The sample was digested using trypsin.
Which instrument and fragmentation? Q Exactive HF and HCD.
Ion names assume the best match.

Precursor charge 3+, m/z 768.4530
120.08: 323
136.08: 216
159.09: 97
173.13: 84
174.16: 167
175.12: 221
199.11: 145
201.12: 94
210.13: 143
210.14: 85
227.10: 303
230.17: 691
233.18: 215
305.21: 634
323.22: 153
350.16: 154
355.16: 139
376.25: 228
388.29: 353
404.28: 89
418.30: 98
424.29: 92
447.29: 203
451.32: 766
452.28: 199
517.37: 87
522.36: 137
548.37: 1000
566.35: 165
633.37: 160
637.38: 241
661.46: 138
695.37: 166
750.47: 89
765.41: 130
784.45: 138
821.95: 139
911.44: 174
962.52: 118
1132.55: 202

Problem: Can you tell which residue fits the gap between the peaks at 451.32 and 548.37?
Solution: Observed difference: 97.05. Matching residue: proline (P). Residue mass: 97.05.

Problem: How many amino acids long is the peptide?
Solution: Number of residues: 12.

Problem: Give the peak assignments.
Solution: y1 (451.32); y2 (548.37); y3 (661.46); b1 (452.28); b3 (695.37); b5 (911.44); b8^2+ (765.41); b9^2+ (821.95); a1 (424.29); F immonium (120.08); intact tag (305.21)

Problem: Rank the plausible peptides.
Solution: (tmtpro)-FQDTDGK(tmtpro)ELLPK(tmtpro) - very high